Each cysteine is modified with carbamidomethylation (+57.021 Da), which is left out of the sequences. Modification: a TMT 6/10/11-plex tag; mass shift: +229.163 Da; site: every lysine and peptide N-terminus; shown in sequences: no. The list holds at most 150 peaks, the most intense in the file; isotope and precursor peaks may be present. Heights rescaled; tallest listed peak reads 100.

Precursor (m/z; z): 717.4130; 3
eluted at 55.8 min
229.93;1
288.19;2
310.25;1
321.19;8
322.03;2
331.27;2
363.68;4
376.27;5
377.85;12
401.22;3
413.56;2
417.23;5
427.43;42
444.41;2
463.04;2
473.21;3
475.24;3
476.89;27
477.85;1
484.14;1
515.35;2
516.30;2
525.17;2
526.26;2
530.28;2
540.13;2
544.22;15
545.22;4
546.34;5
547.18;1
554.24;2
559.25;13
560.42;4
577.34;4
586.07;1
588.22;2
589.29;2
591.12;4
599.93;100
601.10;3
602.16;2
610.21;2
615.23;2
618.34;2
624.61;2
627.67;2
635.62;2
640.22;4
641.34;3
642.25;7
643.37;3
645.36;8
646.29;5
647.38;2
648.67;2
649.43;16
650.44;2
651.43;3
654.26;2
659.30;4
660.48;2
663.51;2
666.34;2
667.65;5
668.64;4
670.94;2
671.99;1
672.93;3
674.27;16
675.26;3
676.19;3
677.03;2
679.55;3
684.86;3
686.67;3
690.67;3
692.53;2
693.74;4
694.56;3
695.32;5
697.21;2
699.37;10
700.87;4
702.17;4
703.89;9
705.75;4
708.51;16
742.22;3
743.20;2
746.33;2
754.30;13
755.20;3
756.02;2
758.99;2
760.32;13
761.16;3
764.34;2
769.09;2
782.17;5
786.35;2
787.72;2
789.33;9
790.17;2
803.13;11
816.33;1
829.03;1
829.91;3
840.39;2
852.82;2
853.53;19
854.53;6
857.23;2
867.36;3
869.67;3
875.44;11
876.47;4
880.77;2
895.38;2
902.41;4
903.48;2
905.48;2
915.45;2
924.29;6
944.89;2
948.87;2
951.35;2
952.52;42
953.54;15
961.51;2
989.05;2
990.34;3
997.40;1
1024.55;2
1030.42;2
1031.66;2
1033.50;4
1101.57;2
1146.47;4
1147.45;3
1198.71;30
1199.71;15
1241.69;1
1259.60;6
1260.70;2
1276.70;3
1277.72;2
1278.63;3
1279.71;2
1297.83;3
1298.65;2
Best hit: VSQPLVVPADQQLEIER
Estimated confidence: high, 99%
Modified residues: only the fixed ones | Mass error: +10.5 ppm | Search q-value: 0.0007 | From protein: Protein FAM171A1 (FAM171A1, Q5VUB5) | Position in protein: 597-613 | Precursor neutral mass: 2149.217 Da | Specificity: one end was not made by the enzyme | Residues whose order the peaks leave open: V1-Q3, P4-L5, A9-D10, I15-R17
Interpreted peaks: b(5)(2+) = 377.85, y(3) = 417.23, b(6)(2+) = 427.43, b(7)(2+) = 476.89, b(3) = 544.22, b(3) 13C = 545.22, y(4) = 546.34, y(4) 13C = 547.18, y(10)(2+) = 599.93, y(11)(2+) = 649.43, y(5) = 659.30, y(5) 13C = 660.48, y(12)(2+) = 699.37, b(5) = 754.30, b(5) 13C = 755.20, b(13)(2+) = 803.13, b(6) = 853.53, b(6) 13C = 854.53, y(7) = 915.45, b(7) = 952.52, b(7) 13C = 953.54, y(9) = 1101.57, y(10) = 1198.71, y(10) 13C = 1199.71

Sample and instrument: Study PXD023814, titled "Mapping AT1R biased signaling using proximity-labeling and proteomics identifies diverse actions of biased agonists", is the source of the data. Material from Homo sapiens was analysed. Sample conditions: material: cells (streptavidin-enriched proximity-labeled proteins); genotype: doxycycline-inducible AT1R-APEX overexpression; extract: biotin-streptavidin enrichment; method: TMT multiplexed labeling, Orbitrap. The peptides result from digestion with trypsin. Fragmented by CID. Fragment masses are of low resolution, good to about 0.5 m/z.